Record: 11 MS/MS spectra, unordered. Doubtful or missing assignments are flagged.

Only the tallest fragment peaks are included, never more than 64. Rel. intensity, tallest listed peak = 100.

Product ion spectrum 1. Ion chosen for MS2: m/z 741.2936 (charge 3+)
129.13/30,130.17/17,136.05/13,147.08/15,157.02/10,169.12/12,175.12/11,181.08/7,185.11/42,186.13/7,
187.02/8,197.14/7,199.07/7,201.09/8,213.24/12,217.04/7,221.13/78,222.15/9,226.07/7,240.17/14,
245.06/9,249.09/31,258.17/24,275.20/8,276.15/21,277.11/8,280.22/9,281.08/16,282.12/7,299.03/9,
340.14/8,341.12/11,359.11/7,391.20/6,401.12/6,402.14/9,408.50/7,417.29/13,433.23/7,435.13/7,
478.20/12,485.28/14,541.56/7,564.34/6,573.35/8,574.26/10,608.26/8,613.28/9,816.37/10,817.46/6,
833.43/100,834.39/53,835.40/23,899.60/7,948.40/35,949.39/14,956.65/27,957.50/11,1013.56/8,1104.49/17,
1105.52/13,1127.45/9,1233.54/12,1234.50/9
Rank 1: unknown

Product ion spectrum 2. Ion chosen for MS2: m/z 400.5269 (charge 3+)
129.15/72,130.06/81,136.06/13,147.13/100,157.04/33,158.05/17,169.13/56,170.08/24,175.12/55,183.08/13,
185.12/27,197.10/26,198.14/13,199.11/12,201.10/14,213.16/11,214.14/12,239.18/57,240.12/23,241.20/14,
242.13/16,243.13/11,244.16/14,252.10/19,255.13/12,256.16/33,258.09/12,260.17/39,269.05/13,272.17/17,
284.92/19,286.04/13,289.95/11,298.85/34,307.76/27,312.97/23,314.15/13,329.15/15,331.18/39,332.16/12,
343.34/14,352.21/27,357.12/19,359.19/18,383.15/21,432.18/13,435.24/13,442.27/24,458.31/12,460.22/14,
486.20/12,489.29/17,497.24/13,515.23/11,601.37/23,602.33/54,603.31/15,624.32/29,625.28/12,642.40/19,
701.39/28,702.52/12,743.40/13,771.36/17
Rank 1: VRTES(ph)SEALK
Estimated probability: 0.75
Close rivals: VRTESS(ph)EALK - 0.25
Marked peaks (best match): 147.13 = y(1)+ | 239.18 = b(2)-NH3+ | 242.13 = y(2)-H2O+ | 256.16 = b(2)+ | 260.17 = y(2)+ | 331.18 = y(3)+ | 357.12 = b(3)+ | 435.24 = b(7)++ | 442.27 = y(4)-H2O+ | 460.22 = y(4)+ | 486.20 = b(4)+ | 771.36 = b(7)-H3PO4+

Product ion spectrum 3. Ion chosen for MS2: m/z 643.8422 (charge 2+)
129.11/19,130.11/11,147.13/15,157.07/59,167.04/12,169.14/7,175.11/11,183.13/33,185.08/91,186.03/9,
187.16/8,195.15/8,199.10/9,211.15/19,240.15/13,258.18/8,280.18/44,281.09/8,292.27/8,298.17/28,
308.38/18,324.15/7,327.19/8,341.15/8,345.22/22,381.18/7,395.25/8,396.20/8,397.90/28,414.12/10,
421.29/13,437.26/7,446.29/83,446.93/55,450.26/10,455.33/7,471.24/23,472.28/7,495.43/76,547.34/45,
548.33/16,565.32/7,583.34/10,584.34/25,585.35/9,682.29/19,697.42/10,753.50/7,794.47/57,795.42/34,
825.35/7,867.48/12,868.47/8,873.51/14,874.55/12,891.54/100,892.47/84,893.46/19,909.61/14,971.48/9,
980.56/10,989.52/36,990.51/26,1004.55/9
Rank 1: SPLPPILGS(ph)PTK
Estimated probability: 0.98
Marked peaks: 129.11 = y(1)-H2O+ | 147.13 = y(1)+ | 157.07 = a(2)+ | 167.04 = b(2)-H2O+ | 185.08 = b(2)+ | 280.18 = b(3)-H2O+ | 298.17 = b(3)+ | 327.19 = y(3)-H2O+ | 345.22 = y(3)+ | 395.25 = b(4)+ | 397.90 = y(8)-H3PO4++ | 446.29 = y(9)-H3PO4++ | 446.93 = y(8)++ | 471.24 = y(5)-H3PO4+ | 472.28 = y(5)-H3PO4+ 13C | 495.43 = y(9)++ | 584.34 = y(6)-H3PO4+ | 585.35 = y(6)-H3PO4+ 13C | 682.29 = y(6)+ | 697.42 = y(7)-H3PO4+ | 794.47 = y(8)-H3PO4+ | 795.42 = y(7)+ | 891.54 = y(9)-H3PO4+ | 892.47 = y(8)+ | 893.46 = y(8)+ 13C | 971.48 = y(9)-H2O+ | 989.52 = y(9)+ | 990.51 = y(9)+ 13C | 1004.55 = y(10)-H3PO4+

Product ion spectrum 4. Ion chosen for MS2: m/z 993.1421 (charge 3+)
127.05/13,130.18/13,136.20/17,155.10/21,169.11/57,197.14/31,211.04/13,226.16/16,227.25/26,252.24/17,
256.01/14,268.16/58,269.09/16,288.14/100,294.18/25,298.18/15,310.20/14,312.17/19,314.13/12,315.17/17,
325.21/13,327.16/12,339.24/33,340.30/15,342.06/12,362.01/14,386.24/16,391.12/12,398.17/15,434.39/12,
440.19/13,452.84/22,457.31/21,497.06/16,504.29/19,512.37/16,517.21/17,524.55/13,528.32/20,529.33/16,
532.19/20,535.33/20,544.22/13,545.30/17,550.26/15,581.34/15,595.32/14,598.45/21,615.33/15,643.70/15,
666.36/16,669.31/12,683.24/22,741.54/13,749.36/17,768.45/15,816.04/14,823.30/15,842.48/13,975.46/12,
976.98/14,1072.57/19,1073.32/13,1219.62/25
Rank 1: not identified

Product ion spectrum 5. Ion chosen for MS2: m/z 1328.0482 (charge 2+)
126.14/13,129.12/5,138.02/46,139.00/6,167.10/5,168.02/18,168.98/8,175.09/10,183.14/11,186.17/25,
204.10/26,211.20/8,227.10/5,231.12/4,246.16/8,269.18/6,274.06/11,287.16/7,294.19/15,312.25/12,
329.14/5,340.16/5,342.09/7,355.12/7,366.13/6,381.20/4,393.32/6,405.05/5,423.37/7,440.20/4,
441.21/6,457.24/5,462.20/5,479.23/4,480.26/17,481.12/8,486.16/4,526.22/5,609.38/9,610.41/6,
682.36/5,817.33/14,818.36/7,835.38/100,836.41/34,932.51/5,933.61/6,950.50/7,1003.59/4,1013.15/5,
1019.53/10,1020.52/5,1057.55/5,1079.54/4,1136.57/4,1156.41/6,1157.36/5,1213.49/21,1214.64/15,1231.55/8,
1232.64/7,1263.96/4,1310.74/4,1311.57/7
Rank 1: unknown

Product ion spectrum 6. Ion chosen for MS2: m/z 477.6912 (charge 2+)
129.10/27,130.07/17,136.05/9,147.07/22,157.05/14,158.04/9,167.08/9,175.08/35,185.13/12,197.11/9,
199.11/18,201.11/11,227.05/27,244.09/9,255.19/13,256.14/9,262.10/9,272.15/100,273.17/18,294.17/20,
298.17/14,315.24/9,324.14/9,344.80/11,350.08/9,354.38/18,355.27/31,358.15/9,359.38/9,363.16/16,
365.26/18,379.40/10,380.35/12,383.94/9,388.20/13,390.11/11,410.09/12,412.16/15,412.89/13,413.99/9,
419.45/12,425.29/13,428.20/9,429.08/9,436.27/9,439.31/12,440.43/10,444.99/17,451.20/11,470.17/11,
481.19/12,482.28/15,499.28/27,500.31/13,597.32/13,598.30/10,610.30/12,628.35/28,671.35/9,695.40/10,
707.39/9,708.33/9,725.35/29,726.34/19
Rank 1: MPEASS(ph)PR
Estimated probability: 0.85
Close rivals: MPEAS(ph)SPR - 0.15
Marked peaks (best match): 175.08 = y(1)+ | 201.11 = a(2)+ | 272.15 = y(2)+ | 358.15 = b(3)+ | 428.20 = y(4)-H3PO4+ | 439.31 = y(3)+ | 499.28 = y(5)-H3PO4+ | 597.32 = y(5)+ | 628.35 = y(6)-H3PO4+ | 725.35 = y(7)-H3PO4+

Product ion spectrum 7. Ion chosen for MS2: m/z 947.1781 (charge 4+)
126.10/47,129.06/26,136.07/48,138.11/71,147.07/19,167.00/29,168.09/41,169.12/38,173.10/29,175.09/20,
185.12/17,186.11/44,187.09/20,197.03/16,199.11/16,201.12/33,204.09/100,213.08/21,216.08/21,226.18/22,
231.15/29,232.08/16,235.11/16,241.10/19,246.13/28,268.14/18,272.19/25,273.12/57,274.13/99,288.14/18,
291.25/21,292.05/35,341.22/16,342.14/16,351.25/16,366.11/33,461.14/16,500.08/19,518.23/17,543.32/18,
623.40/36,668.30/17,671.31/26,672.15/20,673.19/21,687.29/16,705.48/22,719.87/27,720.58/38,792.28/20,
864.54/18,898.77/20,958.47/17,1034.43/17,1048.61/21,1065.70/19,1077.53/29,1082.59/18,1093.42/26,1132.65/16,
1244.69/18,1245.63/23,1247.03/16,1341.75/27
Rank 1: unassigned

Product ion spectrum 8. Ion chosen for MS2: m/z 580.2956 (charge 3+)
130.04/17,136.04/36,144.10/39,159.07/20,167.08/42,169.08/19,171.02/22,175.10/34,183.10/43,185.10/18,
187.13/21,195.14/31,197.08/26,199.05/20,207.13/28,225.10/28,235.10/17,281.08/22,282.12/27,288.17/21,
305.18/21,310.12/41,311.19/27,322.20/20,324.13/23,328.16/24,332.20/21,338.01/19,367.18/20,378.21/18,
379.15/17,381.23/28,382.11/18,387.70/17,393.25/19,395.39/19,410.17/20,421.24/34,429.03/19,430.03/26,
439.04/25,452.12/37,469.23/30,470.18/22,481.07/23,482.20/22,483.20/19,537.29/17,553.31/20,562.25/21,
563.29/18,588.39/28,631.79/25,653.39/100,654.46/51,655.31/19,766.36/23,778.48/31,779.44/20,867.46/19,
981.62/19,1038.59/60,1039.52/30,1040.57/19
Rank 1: LS(ph)PVSHGNTIALFFR
Estimated probability: 0.99
Marked peaks: 175.10 = y(1)+ | 183.10 = b(2)-H3PO4+ | 281.08 = b(2)+ | 305.18 = y(2)-NH3+ | 322.20 = y(2)+ | 378.21 = b(3)+ | 387.70 = b(8)-H3PO4++ | 469.23 = y(3)+ | 588.39 = y(10)++ | 631.79 = y(11)++ | 653.39 = y(5)+ | 654.46 = y(5)+ 13C | 766.36 = y(6)+ | 867.46 = y(7)+ | 981.62 = y(8)+ | 1038.59 = y(9)+ | 1039.52 = y(9)+ 13C

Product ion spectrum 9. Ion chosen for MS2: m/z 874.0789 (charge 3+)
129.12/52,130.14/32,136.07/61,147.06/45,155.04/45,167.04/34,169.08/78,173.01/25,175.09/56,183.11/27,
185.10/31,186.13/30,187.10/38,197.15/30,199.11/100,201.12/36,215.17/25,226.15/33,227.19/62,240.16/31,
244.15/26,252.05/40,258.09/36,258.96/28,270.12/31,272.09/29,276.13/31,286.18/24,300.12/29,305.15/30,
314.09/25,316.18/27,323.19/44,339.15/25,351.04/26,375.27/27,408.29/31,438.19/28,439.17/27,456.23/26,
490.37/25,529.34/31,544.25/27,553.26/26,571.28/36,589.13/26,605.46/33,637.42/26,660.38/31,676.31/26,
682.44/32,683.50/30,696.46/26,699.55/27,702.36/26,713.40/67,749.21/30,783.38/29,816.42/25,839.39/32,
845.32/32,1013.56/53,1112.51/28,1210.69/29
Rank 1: no peptide assigned

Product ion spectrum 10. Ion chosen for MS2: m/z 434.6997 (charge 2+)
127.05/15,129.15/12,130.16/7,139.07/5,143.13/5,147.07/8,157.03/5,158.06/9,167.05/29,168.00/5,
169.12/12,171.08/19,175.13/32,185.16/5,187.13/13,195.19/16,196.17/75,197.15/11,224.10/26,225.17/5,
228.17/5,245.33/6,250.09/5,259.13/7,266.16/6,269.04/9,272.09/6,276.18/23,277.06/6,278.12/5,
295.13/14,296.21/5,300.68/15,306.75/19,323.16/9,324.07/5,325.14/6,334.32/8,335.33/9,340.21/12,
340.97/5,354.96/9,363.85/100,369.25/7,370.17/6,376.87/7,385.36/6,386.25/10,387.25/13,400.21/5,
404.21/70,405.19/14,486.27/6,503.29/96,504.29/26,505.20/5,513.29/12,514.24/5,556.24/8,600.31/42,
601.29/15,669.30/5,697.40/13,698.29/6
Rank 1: VAPGT(ph)STR
Estimated probability: 0.50
Close rivals: VAPGTS(ph)TR - 0.40; T(ph)SPVQTR - 0.05
Marked peaks (best match): 143.13 = a(2)+ | 157.03 = y(1)-H2O+ | 158.06 = y(1)-NH3+ | 171.08 = b(2)+ | 175.13 = y(1)+ | 250.09 = b(3)-H2O+ | 259.13 = y(2)-NH3+ | 276.18 = y(2)+ | 325.14 = b(4)+ | 503.29 = y(5)-H3PO4+ | 504.29 = y(5)-H3PO4+ 13C | 600.31 = y(6)-H3PO4+

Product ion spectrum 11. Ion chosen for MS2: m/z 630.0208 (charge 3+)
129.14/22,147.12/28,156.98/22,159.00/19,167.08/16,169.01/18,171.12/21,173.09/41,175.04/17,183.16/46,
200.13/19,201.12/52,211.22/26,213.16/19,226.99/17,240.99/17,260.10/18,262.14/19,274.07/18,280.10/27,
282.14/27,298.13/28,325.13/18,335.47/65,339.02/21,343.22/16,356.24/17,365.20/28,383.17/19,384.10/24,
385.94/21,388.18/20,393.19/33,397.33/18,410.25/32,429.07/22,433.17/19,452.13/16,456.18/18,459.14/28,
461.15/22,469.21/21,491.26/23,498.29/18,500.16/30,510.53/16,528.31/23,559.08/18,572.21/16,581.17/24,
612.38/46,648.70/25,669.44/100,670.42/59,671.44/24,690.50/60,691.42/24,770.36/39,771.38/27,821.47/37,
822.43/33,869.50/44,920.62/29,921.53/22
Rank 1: none found

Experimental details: Material from Mus musculus was analysed. MS/MS acquired on Orbitrap Fusion Lumos. Fragments were measured at unit resolution, so match them within 0.5 m/z.